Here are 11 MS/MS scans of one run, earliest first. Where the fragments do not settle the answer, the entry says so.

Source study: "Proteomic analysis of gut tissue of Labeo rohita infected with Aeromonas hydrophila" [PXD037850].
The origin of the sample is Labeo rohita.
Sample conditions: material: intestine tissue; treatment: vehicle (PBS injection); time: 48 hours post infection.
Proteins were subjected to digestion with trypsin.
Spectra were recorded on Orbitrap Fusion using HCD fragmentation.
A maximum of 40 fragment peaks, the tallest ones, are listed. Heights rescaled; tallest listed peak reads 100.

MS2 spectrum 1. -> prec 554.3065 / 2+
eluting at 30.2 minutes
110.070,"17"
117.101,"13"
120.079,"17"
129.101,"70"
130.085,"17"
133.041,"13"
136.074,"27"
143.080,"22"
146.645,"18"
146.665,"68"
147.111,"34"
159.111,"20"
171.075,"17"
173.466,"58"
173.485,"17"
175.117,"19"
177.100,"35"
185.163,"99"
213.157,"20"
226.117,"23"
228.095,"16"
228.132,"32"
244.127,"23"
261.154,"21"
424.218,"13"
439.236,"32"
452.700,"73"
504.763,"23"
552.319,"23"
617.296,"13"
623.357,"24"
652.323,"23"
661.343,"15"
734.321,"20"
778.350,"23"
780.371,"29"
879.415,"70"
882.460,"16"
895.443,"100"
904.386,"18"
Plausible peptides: {"VIDKDLYNK": 0.99}
Mods: none; Chemical formula: C50H82N12O16; Theoretical neutral mass: 1106.5972 Da; Backbone bonds with an ion: 6 of 8
Fragment matches: 129.101 (y1-H2O), 130.085 (y1-NH3), 136.074 (imm(Y)), 147.111 (y1), 185.163 (a2), 213.157 (b2), 244.127 (y2-NH3), 261.154 (y2), 424.218 (y3), 504.763 (y8++), 652.323 (y5), 895.443 (y7)

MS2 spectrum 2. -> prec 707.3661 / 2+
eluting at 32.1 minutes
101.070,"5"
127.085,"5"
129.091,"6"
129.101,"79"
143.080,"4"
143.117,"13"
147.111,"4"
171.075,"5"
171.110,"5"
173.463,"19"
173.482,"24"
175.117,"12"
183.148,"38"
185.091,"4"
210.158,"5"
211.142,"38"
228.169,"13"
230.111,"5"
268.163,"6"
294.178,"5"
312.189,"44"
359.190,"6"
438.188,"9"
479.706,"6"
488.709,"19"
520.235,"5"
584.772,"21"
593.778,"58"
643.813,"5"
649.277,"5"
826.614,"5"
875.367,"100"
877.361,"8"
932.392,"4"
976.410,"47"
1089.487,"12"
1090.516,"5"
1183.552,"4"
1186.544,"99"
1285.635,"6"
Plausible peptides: {"KVPLTPEEESER": 0.99}
Mods: none; Chemical formula: C60H100N16O23; Theoretical neutral mass: 1412.7147 Da; Backbone bonds with an ion: 8 of 11
Fragment matches: 175.117 (y1), 210.158 (b2-H2O), 211.142 (b2-NH3), 228.169 (b2), 294.178 (int. PLT-H2O), 312.189 (int. PLT), 438.188 (y7++), 479.706 (y8-H2O++), 488.709 (y8++), 520.235 (y4), 584.772 (y10-H2O++), 593.778 (y10++), 649.277 (y5), 875.367 (y7), 976.410 (y8), 1089.487 (y9), 1186.544 (y10), 1285.635 (y11)

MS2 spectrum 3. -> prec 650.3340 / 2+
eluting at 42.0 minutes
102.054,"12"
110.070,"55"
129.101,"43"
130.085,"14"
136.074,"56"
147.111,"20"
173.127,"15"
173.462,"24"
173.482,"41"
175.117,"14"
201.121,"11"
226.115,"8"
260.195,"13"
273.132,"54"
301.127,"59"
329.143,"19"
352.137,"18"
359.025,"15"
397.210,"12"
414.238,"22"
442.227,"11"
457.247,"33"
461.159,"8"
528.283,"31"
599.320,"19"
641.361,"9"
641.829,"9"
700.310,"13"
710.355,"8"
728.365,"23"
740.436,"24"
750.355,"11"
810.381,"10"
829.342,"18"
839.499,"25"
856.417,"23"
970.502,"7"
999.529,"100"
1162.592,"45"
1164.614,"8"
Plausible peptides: {"HYC[+57.0215]VVLNPAAR": 0.99}
Mods: carbamidomethylation on C3; Chemical formula: C57H90N18O15S; Theoretical neutral mass: 1298.6554 Da; Backbone bonds with an ion: 8 of 10
Fragment matches: 110.070 (imm(H)), 136.074 (imm(Y)), 175.117 (y1), 273.132 (a2), 301.127 (b2), 397.210 (y4-NH3), 414.238 (y4), 461.159 (b3), 528.283 (y5), 641.361 (y6), 740.436 (y7), 839.499 (y8), 999.529 (y9), 1162.592 (y10)
Probable second peptide in the scan: GGVDLQEAAPQGR/2 at m/z 649.33, with 329.143 (b4), 442.227 (b5), 457.247 (y4), 599.320 (y6), 728.365 (y7), 856.417 (y8)

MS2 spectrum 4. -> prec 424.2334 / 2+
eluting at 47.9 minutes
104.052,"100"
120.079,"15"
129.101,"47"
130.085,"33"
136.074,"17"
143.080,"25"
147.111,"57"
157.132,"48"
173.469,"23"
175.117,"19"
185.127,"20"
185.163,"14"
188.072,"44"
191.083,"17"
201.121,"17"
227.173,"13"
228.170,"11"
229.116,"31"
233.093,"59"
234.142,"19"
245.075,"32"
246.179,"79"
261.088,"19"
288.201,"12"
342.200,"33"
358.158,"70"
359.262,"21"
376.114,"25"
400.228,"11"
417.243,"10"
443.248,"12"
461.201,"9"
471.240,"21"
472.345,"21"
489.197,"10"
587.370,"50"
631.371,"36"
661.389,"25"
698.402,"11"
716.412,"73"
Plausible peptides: {"MEDLIVK": 0.99}
Mods: none; Chemical formula: C37H66N8O12S; Theoretical neutral mass: 846.4521 Da; Backbone bonds with an ion: 6 of 6
Fragment matches: 104.052 (imm(M)), 129.101 (y1-H2O), 130.085 (y1-NH3), 147.111 (y1), 201.121 (int. DL-CO), 227.173 (int. LI), 228.170 (y2-H2O), 229.116 (int. DL), 233.093 (a2), 245.075 (int. ED), 246.179 (y2), 261.088 (b2), 342.200 (int. DLI), 358.158 (int. EDL), 359.262 (y3), 376.114 (b3), 461.201 (a4), 471.240 (int. EDLI), 472.345 (y4), 489.197 (b4), 587.370 (y5), 698.402 (y6-H2O), 716.412 (y6)

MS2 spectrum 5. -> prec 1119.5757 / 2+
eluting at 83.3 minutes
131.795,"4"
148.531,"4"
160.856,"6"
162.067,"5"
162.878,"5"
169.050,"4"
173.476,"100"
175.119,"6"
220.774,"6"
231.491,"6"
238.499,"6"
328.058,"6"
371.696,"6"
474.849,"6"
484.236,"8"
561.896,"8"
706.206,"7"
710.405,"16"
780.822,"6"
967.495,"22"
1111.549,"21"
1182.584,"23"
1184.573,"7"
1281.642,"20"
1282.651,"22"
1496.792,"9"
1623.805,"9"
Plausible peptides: {"IDLSSVEGGVVAGSPC[+57.0215]PPEVIR": 0.90}
Mods: carbamidomethylation on C16; Chemical formula: C96H160N26O33S; Theoretical neutral mass: 2237.1362 Da; Backbone bonds with an ion: 6 of 21
Fragment matches: 175.119 (y1), 967.495 (y8), 1111.549 (y10), 1182.584 (y11), 1281.642 (y12), 1282.651 (y12 isotope), 1623.805 (y16)

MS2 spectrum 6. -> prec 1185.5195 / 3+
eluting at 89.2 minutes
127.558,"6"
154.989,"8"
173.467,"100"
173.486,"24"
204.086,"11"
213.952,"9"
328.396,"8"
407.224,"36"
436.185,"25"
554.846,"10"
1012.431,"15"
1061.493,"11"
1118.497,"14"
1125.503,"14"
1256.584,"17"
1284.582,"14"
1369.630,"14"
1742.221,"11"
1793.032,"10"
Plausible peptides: {"THWGSNITDIMIC[+57.0215]AGASGVSSC[+57.0215]MGDSGGPLVC[+57.0215]EK": 0.60}
Fragment matches: 436.185 (y3), 1012.431 (b9), 1061.493 (y10), 1118.497 (y11), 1125.503 (b10), 1256.584 (b11), 1369.630 (b12)

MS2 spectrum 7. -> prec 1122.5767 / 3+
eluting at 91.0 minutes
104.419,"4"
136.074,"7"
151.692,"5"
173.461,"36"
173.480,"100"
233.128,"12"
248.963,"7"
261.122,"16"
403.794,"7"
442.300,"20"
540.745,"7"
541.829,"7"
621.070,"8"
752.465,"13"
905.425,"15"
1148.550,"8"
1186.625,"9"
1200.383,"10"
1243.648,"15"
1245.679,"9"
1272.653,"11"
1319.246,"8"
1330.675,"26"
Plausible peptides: {"YPPPPKEPSLSSDDALDILSGGFTEPAAAPVVK": 0.60}
Fragment matches: 136.074 (imm(Y)), 233.128 (a2), 261.122 (b2), 442.300 (y4), 752.465 (y8), 905.425 (b17++), 1186.625 (y12), 1243.648 (y13), 1330.675 (y14)

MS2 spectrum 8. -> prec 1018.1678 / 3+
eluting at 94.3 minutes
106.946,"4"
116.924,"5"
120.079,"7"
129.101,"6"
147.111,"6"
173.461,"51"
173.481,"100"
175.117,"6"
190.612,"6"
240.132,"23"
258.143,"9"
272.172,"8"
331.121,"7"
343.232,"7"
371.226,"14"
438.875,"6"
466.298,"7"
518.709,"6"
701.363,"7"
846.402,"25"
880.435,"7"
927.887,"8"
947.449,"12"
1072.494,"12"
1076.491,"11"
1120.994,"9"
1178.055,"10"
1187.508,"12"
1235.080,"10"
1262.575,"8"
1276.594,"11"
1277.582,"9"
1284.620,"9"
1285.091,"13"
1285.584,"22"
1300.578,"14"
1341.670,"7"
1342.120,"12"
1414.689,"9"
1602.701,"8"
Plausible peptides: {"GTVLLTNLSSVLHDPNEWETPDTFNPR": 0.90}
Mods: none; Chemical formula: C135H206N36O45; Theoretical neutral mass: 3051.4938 Da; Backbone bonds with an ion: 12 of 26
Fragment matches: 120.079 (imm(F)), 175.117 (y1), 240.132 (b3-H2O), 258.143 (b3), 272.172 (y2), 343.232 (a4), 371.226 (b4), 466.298 (b5-H2O), 846.402 (y7), 927.887 (y15++), 947.449 (y8), 1076.491 (y9), 1120.994 (y19++), 1262.575 (y10), 1285.091 (y22++), 1285.584 (y22++ isotope), 1602.701 (y13)

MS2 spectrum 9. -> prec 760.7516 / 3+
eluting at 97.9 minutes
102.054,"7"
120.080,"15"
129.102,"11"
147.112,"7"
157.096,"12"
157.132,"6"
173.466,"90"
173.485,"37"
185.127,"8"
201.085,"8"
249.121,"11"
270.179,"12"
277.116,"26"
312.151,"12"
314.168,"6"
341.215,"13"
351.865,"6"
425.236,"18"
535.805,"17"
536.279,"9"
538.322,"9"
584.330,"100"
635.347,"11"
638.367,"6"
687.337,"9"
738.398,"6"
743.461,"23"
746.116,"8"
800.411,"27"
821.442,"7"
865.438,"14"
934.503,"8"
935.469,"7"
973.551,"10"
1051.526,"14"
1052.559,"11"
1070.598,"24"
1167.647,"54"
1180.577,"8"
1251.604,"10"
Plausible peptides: {"FEVPDVLIAEPPTEPLSVLSK": 0.90}
Mods: none; Chemical formula: C106H170N22O33; Theoretical neutral mass: 2279.2301 Da; Backbone bonds with an ion: 8 of 20
Fragment matches: 102.054 (imm(E)), 120.080 (imm(F)), 129.102 (y1-H2O), 147.112 (y1), 157.132 (int. IA-CO), 185.127 (int. IA), 201.085 (int. AE), 249.121 (a2), 277.116 (b2), 312.151 (int. VPD), 314.168 (int. IAE), 425.236 (int. PDVL), 535.805 (y10++), 538.322 (int. PDVLI), 584.330 (y11++), 687.337 (b6), 743.461 (y7), 800.411 (b7), 973.551 (y9), 1070.598 (y10), 1167.647 (y11)

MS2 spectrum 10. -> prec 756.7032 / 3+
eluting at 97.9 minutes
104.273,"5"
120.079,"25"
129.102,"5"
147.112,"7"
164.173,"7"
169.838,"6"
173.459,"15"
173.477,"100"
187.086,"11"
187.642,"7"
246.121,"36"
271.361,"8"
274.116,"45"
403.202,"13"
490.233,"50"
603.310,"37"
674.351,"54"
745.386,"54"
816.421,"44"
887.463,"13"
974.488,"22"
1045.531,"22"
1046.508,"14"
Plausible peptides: {"SWESLSEAFSVASAAAALSNNR": 0.90}
Mods: none; Chemical formula: C97H150N28O35; Theoretical neutral mass: 2267.0818 Da; Backbone bonds with an ion: 10 of 21
Fragment matches: 120.079 (imm(F)), 246.121 (a2), 274.116 (b2), 403.202 (y3), 490.233 (y4), 603.310 (y5), 674.351 (y6), 745.386 (y7), 816.421 (y8), 887.463 (y9), 974.488 (y10), 1045.531 (y11)

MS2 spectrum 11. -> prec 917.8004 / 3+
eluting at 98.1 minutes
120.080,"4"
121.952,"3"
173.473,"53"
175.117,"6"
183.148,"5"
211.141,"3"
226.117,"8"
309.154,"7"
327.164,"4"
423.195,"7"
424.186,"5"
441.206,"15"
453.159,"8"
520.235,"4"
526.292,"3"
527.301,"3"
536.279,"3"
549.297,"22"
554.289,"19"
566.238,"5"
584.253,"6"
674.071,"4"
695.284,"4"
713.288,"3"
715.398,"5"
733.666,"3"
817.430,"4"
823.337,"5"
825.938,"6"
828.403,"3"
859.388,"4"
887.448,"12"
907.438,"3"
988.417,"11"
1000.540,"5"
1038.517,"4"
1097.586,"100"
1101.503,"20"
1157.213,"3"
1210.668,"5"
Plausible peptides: {"EPDELEAGFIPGATNIPLGDVEQALR": 0.90}
Mods: none; Chemical formula: C121H191N31O42; Theoretical neutral mass: 2750.3763 Da; Backbone bonds with an ion: 10 of 25
Fragment matches: 120.080 (imm(F)), 175.117 (y1), 183.148 (int. IP-CO), 211.141 (int. IP), 226.117 (int. PGA), 327.164 (int. PGAT), 441.206 (int. PGATN), 453.159 (b4-H2O), 549.297 (y10++), 554.289 (int. PGATNI), 566.238 (b5-H2O), 584.253 (b5), 695.284 (b6-H2O), 713.288 (b6), 715.398 (y6), 817.430 (y16-NH3++), 823.337 (b8-H2O), 825.938 (y16++), 887.448 (y8), 988.417 (b9), 1000.540 (y9), 1097.586 (y10), 1101.503 (b10), 1210.668 (y11)